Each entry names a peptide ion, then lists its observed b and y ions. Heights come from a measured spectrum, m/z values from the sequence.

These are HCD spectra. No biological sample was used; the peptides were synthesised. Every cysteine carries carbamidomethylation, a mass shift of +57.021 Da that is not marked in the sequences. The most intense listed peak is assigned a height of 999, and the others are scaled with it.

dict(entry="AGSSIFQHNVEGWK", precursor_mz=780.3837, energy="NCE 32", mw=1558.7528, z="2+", moz=[129.07, 147.11, 216.10, 303.13, 333.19, 390.21, 416.21, 435.22, 499.25, 519.26, 521.26, 563.28, 572.78, 618.32, 629.32, 672.84, 691.34, 707.33, 716.35, 732.37, 828.40, 869.43, 942.44, 997.48, 1041.51, 1144.55, 1170.55, 1227.58], ab=[290, 999, 297, 416, 340, 989, 196, 86, 65, 473, 45, 81, 146, 198, 70, 38, 49, 36, 108, 603, 169, 866, 201, 292, 123, 476, 93, 129], assignment=["b2", "y1", "b3", "b4", "y2", "y3", "b5", "y7^2", "y8^2", "y4", "b10^2", "b6", "y9^2", "y5", "y10^2", "y11^2", "b7", "b13^2", "y12^2", "y6", "b8", "y7", "b9", "y8", "b10", "y9", "b11", "b12"])

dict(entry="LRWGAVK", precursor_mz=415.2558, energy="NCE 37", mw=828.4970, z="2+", moz=[147.11, 246.18, 257.15, 270.19, 292.67, 317.22, 358.71, 374.24, 456.27, 513.29, 560.32, 584.33, 683.40, 716.42], ab=[545, 78, 23, 188, 15, 14, 4, 22, 24, 310, 35, 999, 99, 16], assignment=["y1", "y2", "b4^2", "b2", "b5^2", "y3", "y6^2", "y4", "b3", "b4", "y5", "b5", "b6", "y6"])

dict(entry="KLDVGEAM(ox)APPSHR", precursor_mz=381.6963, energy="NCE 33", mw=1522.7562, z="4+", moz=[156.59, 175.12, 198.44, 200.11, 242.19, 248.63, 257.16, 294.81, 297.16, 312.18, 321.68, 332.68, 357.21, 399.21, 406.20, 441.72, 456.28, 496.26, 513.30, 593.32, 642.35, 664.35, 675.33, 713.38], ab=[29, 685, 17, 16, 83, 162, 26, 31, 923, 155, 12, 65, 369, 199, 46, 17, 176, 999, 178, 796, 136, 209, 15, 61], assignment=["y2^2", "y1", "y5^3", "y3^2", "b2", "y4^2", "b5^2", "y8^3", "y5^2", "y2", "b6^2", "y6^2", "b3", "y3", "y7^2", "y8^2", "b4", "y4", "b5", "y5", "b6", "y6", "b13^2", "b7"])

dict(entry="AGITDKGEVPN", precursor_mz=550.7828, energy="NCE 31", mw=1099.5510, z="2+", moz=[129.07, 133.06, 230.11, 242.15, 329.18, 343.20, 386.70, 436.23, 458.22, 586.32, 643.34, 758.37, 772.38, 859.42, 871.45, 1029.52], ab=[12, 24, 999, 38, 32, 46, 9, 3, 32, 54, 38, 41, 275, 106, 457, 6], assignment=["b2", "y1", "y2", "b3", "y3", "b4", "b8^2", "b9^2", "y4", "b6", "y6", "y7", "b8", "y8", "b9", "y10"])